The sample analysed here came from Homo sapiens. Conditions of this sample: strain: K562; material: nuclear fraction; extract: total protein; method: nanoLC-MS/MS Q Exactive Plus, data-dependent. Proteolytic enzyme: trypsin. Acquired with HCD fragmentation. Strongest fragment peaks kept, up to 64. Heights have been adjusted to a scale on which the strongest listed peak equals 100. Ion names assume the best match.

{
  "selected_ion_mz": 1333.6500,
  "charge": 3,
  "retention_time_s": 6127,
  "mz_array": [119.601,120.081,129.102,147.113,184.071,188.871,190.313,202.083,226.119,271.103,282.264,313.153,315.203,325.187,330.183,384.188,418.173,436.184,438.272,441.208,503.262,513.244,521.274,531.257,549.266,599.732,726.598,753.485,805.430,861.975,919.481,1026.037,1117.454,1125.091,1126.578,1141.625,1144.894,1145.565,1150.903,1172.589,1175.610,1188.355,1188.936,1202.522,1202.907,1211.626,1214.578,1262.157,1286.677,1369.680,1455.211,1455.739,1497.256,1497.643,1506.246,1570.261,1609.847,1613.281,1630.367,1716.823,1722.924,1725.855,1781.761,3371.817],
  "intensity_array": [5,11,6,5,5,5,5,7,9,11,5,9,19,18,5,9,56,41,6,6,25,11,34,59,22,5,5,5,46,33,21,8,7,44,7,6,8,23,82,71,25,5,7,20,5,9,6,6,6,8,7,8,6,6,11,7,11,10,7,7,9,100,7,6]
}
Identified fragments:
| m/z | ion |
|---|---|
| 147.113 | y1 |
| 315.203 | y3 |
| 1172.589 | y11 |
| 1609.847 | y15 |
| 805.430 | y15++ |
| 1722.924 | y16 |
| 861.975 | y16++ |
| 919.481 | y17++ |
| 1026.037 | y19++ |
| 1125.091 | y21++ |
| 1175.610 | y22++ |
| 1369.680 | y26++ |
| 1455.211 | y28++ |
| 1613.281 | y31++ |
| 1725.855 | y33++ |
| 436.184 | b4 |
| 549.266 | b5 |
| 1570.261 | b30++ |
| 129.102 | y1-H2O |
| 1497.256 | y29-NH3++ |
| 1716.823 | y33-H2O++ |
| 418.173 | b4-H2O |
| 531.257 | b5-H2O |
| 521.274 | a5 |
| 184.071 | internal SN-H2O |
| 202.083 | internal SN |
| 226.119 | internal PQ |
| 325.187 | internal PQV |
| 384.188 | internal SQPA |
| 438.272 | internal LPQV |
| 441.208 | internal PQSQ |
| 120.081 | imm F |
Sequence: FSNSIPQSQTGNSETATPTNVDLPQVIPKSENSSQPAK (0.90)
Chemical formula: C169H272N48O64
Calculated mass: 3997.9505 Da
Bonds covered: 15 of 37
Protein: 28S rRNA (cytosine(4447)-C(5))-methyltransferase (NOP2, P46087)
Residues: 587-624
Measured neutral mass: 3997.928 Da
Residues whose order the peaks leave open: F1-S4, P6-Q7, S8-T10, G11-N12, S13-A16, P18-T19, N20-V21, P24-I27, P28-S30, E31-Q35, P36-A37